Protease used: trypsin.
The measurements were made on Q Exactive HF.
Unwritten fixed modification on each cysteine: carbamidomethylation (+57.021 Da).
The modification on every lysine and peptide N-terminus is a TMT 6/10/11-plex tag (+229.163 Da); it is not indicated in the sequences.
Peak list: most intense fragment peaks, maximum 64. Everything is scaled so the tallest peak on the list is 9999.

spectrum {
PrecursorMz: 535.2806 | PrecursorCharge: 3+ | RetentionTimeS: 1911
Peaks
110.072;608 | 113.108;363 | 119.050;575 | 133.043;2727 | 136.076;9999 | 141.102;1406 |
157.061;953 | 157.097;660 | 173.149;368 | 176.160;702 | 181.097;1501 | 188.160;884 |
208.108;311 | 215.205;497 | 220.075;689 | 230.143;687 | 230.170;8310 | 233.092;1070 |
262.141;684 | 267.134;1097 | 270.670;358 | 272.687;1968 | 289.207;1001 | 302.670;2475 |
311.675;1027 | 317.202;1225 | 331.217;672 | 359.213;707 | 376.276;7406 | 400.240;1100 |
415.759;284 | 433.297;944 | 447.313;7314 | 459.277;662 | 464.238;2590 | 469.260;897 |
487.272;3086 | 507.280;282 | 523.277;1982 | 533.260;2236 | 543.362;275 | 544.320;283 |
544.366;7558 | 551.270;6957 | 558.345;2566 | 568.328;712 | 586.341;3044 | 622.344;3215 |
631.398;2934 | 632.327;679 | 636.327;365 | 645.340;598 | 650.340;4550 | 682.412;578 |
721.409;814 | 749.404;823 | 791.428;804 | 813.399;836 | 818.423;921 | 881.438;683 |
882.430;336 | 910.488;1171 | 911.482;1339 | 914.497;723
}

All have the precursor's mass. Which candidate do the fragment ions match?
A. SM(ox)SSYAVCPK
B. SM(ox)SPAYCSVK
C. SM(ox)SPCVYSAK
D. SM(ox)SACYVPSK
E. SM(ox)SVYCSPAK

Answer: E
Matched b and y ion counts: 4 for A, 5 for B, 5 for C, 4 for D and 11 for E.

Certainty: 99%
Labelled peaks:
133.043,Imm-C(cam)
136.076,Imm-Y
230.170,whole tag
272.687,y3++
289.207,a1
317.202,b1
376.276,y1
400.240,b2-CH4SO
447.313,y2
464.238,b2
487.272,b3-CH4SO
523.277,a3
533.260,b3-H2O
544.366,y3
551.270,b3
586.341,b4-CH4SO
622.344,a4
631.398,y4
632.327,b4-H2O
650.340,b4
749.404,b5-CH4SO
791.428,y5
813.399,b5